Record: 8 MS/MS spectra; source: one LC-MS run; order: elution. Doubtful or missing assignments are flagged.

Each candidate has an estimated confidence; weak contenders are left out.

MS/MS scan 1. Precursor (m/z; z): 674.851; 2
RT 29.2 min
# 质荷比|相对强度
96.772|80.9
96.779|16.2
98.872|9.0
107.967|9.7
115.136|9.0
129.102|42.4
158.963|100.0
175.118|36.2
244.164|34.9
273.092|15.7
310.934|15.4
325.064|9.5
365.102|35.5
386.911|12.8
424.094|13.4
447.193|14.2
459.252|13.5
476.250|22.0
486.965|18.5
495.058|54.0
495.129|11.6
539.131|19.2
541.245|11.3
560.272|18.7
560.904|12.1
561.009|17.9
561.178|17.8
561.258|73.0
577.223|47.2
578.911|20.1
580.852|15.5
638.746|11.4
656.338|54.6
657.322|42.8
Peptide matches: no confident match

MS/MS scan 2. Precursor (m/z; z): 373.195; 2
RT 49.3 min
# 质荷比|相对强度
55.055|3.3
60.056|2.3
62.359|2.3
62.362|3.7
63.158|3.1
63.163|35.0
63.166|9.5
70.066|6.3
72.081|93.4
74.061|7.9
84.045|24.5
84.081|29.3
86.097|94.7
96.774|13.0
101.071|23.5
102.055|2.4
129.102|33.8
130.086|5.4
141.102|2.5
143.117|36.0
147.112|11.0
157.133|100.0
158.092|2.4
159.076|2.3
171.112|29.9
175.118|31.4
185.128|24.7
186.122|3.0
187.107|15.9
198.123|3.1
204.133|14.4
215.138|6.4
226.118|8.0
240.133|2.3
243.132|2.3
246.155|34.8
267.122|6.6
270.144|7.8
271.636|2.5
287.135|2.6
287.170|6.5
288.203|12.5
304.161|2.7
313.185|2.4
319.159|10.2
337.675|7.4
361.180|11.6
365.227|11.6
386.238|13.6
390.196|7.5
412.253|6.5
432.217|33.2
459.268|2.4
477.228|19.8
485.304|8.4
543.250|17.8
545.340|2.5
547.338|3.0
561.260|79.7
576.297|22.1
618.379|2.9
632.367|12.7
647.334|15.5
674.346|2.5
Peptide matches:
- AIEDAAR - 0.65
- other - 0.35
Assignments: Imm-E-H2O at 84.045, Imm-L/I at 86.097, Imm-E at 102.055, a2 at 157.133, y1-NH3 at 158.092, y1 at 175.118, b2 at 185.128, int(IE-CO) at 215.138, int(IE) at 243.132, y2 at 246.155, y6^2 at 337.675, y4 at 432.217, y5-H2O at 543.250, y5 at 561.260, y6 at 674.346

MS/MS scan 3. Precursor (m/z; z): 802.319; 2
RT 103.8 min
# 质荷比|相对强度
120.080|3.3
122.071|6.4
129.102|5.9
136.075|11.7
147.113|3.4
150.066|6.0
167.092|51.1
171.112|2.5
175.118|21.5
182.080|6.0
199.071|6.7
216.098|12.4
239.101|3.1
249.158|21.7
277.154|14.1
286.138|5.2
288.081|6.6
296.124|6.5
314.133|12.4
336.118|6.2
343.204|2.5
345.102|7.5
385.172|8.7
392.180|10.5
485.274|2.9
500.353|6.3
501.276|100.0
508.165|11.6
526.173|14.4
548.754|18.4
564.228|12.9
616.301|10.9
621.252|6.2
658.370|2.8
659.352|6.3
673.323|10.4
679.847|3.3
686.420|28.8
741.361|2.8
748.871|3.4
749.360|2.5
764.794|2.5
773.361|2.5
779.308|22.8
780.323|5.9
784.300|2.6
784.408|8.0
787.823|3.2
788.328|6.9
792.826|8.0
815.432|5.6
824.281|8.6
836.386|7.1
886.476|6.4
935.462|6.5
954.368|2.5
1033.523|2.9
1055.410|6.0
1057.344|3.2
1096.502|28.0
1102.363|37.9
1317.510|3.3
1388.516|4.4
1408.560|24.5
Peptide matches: no reliable match

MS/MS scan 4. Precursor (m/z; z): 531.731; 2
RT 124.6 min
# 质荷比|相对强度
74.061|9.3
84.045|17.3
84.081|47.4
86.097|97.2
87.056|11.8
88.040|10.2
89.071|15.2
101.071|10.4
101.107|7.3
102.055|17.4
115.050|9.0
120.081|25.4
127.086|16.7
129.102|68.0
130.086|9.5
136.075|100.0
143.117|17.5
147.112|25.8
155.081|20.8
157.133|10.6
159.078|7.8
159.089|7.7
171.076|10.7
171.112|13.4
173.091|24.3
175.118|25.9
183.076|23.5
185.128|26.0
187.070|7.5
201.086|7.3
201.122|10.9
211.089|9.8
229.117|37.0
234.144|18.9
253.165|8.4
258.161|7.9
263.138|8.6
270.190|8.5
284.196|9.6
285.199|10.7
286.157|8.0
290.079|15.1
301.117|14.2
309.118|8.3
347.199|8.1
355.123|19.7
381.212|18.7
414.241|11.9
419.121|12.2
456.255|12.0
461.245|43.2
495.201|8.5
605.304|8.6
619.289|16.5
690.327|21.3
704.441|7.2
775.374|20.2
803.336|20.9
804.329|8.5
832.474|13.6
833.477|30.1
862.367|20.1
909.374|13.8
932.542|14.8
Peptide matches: no reliable match

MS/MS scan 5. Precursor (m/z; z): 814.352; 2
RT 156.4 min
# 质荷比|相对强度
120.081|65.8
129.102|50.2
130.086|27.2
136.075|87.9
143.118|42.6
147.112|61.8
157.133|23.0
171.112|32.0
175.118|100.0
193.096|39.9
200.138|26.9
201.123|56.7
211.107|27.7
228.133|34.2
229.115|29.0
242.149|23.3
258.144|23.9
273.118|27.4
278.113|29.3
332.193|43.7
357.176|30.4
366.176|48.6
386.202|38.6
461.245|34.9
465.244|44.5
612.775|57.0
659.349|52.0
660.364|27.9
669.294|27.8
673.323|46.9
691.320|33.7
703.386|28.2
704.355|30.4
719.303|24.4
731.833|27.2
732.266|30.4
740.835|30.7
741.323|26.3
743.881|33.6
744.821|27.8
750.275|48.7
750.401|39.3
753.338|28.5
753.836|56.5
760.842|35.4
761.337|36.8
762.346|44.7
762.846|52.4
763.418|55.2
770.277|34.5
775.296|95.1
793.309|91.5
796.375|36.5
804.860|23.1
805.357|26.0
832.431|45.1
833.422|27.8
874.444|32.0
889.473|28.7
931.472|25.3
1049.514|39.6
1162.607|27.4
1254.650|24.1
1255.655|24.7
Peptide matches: no peptide assigned

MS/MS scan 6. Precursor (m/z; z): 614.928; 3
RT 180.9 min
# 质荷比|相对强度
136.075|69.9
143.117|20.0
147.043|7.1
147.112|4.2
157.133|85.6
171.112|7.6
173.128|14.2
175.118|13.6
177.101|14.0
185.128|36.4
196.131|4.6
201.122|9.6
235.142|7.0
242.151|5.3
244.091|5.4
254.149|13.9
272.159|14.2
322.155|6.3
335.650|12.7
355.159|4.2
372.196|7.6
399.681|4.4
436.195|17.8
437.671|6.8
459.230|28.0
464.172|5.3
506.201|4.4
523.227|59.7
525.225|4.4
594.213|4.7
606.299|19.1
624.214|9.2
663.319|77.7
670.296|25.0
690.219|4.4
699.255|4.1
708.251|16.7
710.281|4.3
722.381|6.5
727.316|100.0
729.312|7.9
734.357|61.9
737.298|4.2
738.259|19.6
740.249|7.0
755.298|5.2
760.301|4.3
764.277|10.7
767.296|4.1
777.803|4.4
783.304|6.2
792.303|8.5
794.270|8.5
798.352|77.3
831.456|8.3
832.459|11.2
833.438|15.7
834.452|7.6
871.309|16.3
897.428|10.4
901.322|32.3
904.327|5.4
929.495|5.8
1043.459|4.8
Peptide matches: unidentified

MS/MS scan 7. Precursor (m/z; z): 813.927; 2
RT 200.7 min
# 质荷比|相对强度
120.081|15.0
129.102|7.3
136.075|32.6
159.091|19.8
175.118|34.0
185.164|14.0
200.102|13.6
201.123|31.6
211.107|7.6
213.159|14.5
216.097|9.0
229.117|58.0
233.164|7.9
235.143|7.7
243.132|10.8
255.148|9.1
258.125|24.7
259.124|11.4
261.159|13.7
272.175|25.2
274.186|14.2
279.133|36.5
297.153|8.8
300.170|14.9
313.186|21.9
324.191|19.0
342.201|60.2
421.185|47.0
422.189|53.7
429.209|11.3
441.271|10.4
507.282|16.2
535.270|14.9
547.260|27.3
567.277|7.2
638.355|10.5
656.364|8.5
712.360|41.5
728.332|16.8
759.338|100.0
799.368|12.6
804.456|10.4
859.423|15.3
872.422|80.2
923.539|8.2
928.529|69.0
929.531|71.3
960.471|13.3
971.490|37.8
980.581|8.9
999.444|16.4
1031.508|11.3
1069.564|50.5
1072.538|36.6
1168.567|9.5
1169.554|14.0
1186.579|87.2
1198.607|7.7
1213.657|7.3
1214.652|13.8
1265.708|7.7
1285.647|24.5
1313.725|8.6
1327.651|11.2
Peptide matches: no peptide assigned

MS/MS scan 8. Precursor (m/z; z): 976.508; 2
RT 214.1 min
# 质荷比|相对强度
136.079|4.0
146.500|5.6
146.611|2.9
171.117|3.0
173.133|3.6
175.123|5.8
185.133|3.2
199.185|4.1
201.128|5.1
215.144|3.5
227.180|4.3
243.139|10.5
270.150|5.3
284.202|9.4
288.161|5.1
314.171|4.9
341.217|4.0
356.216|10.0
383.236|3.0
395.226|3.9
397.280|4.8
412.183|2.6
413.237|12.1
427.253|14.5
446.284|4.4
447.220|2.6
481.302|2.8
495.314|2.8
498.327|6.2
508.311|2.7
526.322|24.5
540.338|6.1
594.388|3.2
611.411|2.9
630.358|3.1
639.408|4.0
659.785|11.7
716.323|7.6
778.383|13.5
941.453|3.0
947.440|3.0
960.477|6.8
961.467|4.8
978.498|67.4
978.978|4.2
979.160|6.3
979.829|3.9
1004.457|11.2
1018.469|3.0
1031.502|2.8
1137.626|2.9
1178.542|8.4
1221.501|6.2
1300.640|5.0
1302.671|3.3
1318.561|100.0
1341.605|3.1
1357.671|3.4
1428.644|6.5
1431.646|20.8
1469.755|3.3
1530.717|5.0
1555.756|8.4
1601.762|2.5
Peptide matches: no peptide assigned

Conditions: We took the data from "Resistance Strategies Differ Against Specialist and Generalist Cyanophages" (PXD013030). Sample conditions: organism: Synechococcus; treatment: cyanophage infection. Enzymatic digestion was performed using trypsin. For these measurements the instrument was Q Exactive and fragmentation was done by HCD.